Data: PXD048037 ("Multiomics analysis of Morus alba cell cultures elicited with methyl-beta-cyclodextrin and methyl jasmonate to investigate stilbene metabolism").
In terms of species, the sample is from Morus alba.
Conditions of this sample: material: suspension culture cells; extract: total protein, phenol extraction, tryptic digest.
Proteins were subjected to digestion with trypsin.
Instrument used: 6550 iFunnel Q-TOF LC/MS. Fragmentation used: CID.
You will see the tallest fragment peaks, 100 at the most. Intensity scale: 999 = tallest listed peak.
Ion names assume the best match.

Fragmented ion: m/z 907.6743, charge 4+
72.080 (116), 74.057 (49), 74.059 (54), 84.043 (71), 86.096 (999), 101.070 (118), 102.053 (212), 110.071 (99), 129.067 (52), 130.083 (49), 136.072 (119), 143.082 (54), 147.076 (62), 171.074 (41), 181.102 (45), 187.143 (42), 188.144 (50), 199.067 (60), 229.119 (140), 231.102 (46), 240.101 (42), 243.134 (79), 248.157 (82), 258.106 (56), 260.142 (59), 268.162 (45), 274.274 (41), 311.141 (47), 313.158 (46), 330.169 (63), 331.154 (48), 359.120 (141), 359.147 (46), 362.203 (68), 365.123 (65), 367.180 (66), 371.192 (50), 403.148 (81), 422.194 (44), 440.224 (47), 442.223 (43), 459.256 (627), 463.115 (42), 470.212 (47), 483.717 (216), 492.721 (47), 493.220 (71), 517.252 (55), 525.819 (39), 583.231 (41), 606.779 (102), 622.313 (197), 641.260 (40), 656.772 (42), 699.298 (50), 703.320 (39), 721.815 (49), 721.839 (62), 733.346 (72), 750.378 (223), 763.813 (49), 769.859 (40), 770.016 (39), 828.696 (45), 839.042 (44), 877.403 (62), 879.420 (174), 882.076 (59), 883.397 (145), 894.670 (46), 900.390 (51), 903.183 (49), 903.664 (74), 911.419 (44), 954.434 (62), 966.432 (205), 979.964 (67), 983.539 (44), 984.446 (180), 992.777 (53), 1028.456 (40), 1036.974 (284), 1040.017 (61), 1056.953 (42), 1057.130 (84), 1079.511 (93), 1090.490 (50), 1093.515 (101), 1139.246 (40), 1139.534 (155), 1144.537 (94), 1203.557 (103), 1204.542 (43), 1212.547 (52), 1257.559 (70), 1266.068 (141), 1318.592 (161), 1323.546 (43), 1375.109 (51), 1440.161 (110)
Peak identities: y1++ at 74.059; y2 at 248.157; y3 at 362.203; y4 at 459.256; y5 at 622.313; y6 at 750.378; y7 at 879.420; y17++ at 1036.974; y18++ at 1093.515; y21++ at 1266.068; y22+++ at 882.076; b6 at 641.260; b8 at 883.397; b9 at 984.446; b9++ at 492.721; b11 at 1212.547; b11++ at 606.779; b13++ at 721.839; b16++ at 900.390; b20++ at 1139.534; b21++ at 1203.557; b23++ at 1318.592; b24++ at 1375.109; b27+++ at 1057.130; y4-NH3 at 442.223; y6-NH3 at 733.346; y6-NH3++ at 367.180; y9-NH3 at 1090.490; y10-H2O at 1204.542; y17-NH3++ at 1028.456; y21-NH3++ at 1257.559; b3-H2O at 268.162; b9-H2O at 966.432; b9-H2O++ at 483.717; b10-H2O at 1079.511; parent-H2O++++ at 903.183; int(ID) at 229.119; int(LE) at 243.134; int(EQ) at 258.106; int(QDD) at 359.120; int(LEQ) at 371.192; Imm-V at 72.080; Imm-E-H2O at 84.043; Imm-L/I at 86.096; Imm-Q at 101.070; Imm-E at 102.053; Imm-H at 110.071
Assignment: TALHDCLETIDETLDELHEVQDDLEQYPNTK
Posterior probability: 99%
Other candidates: none found
Formula: C154H239N39O60S; Calculated monoisotopic mass: 3626.6570 Da; Precursor error: +3.1 ppm; Backbone bonds with an ion: 18 of 30; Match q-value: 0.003; Protein: Pectinesterase (L484_017990, W9R269); Location: 134-164